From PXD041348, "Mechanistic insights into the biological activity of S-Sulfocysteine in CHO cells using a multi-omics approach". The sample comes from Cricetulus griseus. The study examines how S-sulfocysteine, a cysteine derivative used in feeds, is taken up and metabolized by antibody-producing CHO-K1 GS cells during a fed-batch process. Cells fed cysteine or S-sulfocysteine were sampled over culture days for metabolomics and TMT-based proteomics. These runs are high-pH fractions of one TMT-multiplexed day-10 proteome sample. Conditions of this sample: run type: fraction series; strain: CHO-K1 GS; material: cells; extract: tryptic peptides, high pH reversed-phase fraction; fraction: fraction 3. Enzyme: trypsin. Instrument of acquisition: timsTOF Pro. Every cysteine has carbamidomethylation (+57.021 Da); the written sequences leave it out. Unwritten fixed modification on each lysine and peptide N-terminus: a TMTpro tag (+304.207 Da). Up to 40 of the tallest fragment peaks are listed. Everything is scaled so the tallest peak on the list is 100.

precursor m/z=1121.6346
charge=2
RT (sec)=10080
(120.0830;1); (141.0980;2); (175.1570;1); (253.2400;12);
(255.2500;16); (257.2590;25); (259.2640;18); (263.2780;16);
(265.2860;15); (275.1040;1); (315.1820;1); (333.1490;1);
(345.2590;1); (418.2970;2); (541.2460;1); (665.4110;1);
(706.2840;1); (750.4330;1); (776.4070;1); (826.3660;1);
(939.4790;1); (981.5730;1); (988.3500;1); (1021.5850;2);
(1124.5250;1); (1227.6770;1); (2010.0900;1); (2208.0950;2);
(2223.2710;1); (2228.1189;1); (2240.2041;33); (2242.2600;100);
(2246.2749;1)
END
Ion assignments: 981.5730 [y(6)], 418.2970 [b(1)], 2242.2600 [prec], 120.0830 [Imm-F]
Proposed sequence: IPELDFEIPAFSQK (low)
Measured neutral mass: 2241.255 Da